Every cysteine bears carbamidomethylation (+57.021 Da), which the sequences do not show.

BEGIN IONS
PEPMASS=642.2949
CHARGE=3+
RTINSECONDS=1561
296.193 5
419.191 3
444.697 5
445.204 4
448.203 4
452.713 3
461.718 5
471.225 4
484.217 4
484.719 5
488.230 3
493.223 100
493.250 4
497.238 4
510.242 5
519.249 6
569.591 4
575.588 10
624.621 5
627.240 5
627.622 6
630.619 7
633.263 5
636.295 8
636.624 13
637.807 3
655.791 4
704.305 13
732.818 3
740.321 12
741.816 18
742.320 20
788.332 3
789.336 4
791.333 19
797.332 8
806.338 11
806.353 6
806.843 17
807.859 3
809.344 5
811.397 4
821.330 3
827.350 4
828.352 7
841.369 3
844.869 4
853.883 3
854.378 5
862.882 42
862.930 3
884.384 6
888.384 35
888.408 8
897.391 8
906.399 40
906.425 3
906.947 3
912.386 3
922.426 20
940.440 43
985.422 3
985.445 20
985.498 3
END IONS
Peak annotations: 633.26 y5 | 704.31 y6 +A | 791.33 y7 +S | 888.38 y8 +P | 444.70 y8(2+) | 985.45 y9 +P | 493.22 y9(2+) | 655.79 y12(2+) +HST | 741.82 y14(2+) +GD | 806.34 y15(2+) +E | 862.88 y16(2+) +L | 575.59 y16(3+) | 906.40 y17(2+) +S | 940.44 b9 | 519.25 b10(2+) +P | 484.22 y9-H2O(2+) | 732.82 y14-H2O(2+) | 797.33 y15-H2O(2+) | 853.88 y16-H2O(2+) | 854.38 y16-NH3(2+) | 897.39 y17-H2O(2+) | 296.19 b3-H2O | 922.43 b9-H2O | 461.72 b9-H2O(2+) | 510.24 b10-H2O(2+) | 637.81 b13-H2O(2+) | 636.30 prec-H2O(3+) | 636.62 prec-NH3(3+) | 742.32 y14(2+) 13C | 806.84 y15(2+) 13C
Candidate peptides:
1. LSLEGDHSTPPSAY[Phospho]GSVK [near certain]
Precursor error: +0.7 ppm | Matched intensity: 77% | Order not shown by the fragments: G5-D6, H7-T9, Y14-K18

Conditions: In terms of species, the sample is from Homo sapiens. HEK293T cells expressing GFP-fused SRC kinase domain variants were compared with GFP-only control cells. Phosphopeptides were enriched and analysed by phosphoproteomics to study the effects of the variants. Recorded for this sample: strain: HEK293T; material: cell lysate; extract: TiO2 phosphopeptide enrichment. For digestion, trypsin was used.